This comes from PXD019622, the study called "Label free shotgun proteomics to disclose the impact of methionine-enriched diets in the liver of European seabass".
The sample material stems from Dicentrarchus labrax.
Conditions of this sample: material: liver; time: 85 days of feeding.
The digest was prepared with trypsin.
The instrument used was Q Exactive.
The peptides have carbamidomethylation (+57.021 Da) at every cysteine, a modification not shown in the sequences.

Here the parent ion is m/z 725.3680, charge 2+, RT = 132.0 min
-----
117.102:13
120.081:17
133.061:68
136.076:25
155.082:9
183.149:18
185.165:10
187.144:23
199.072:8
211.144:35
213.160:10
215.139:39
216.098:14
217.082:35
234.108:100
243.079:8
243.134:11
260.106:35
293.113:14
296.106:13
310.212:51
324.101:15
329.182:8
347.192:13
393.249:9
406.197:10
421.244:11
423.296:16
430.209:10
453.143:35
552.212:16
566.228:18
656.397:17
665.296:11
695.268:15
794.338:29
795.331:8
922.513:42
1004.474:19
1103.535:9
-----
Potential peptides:
- VCYELEPLVITN (0.99)
Modifications: only the fixed ones; Elemental formula: C65H104N14O21S; Error: -0.5 ppm; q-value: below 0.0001; From protein: Soluble scavenger receptor cysteine-rich domain-containing protein SSC5D (LOC127367859, A0A8C4EB76); Neutral mass: 1448.721 Da; Stretches of unproven order: V1-C2, Y3-E4, P7-L8
Peak assignments:
- 234.108: y2+
- 133.061: y1+
- 310.212: int PLV
- 215.139: int IT
- 260.106: b2+
- 211.144: int PL
- 217.082: y2-NH3+
- 453.143: int CYE
- 794.338: b6+
- 136.076: Y immonium
- 187.144: int IT-CO
- 1004.474: b8+
- 566.228: int CYEL
- 183.149: int PL-CO
- 656.397: y6+
- 423.296: int PLVI
- 552.212: b4+
- 324.101: int CY
- 216.098: y2-H2O+
- 293.113: int YE
- 296.106: int CY-CO
- 347.192: y3+
- 243.134: int EL
- 665.296: b5+
- 185.165: int LV-CO
- 213.160: int LV
- 406.197: int YEL
- 1103.535: b9+
- 329.182: y3-H2O+